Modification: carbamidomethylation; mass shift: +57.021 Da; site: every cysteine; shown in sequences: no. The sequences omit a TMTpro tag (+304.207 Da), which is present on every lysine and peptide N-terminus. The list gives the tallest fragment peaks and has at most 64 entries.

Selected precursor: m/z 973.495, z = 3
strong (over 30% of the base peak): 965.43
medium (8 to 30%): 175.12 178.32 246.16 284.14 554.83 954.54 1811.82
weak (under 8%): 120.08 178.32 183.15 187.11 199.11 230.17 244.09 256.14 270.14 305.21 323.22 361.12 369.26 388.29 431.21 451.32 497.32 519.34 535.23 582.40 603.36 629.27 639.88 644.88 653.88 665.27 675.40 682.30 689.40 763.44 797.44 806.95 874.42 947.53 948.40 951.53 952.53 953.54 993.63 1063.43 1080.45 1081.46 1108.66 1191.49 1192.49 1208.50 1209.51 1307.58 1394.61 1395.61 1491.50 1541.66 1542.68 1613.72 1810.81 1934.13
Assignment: KGAQDPTAFSVQDPWFCEAR (prob. 0.99)
Chemical formula: C118[13C]14H198N30[15N]4O38S; Calculated mass: 2917.4678 Da; Bond coverage: 15 of 19; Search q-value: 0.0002; Protein match: Lysine-rich nucleolar protein 1 (KNOP1, Q1ED39); Taxon: Homo sapiens
Fragment assignments:
- 120.08: imm F
- 175.12: y1
- 187.11: internal-SV
- 199.11: internal-PT
- 244.09: internal-QD
- 246.16: y2
- 256.14: internal-PW-CO
- 270.14: internal-PTA
- 284.14: internal-PW
- 305.21: tag ion
- 361.12: internal-CEA
- 369.26: b1²⁺
- 431.21: internal-PWF
- 497.32: b4²⁺
- 535.23: y4
- 554.83: b5²⁺
- 603.36: b6²⁺
- 644.88: b7-H2O²⁺
- 653.88: b7²⁺
- 665.27: y5-NH3
- 682.30: y5
- 689.40: b8²⁺
- 797.44: b10-H2O²⁺
- 948.40: y7-NH3
- 965.43: y7
- 993.63: b4
- 1063.43: y8-NH3
- 1080.45: y8
- 1081.46: y8+i
- 1108.66: b5
- 1191.49: y9-NH3
- 1192.49: y9-NH3+i
- 1208.50: y9
- 1209.51: y9+i
- 1307.58: y10
- 1394.61: y11
- 1395.61: y11+i
- 1810.81: y15

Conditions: The sample derives from Homo sapiens. The sample: strain: SK-N-BE(2)C; material: cells; medium: DMEM with 10% fetal bovine serum; mixed conditions: Regorafenib vs DMSO vehicle, DHODH shRNA knockdown vs LacZ control; fraction: fraction 7. Enzyme used for proteolysis: trypsin. The mass spectrometer used was Orbitrap Fusion Lumos, with HCD as the fragmentation method.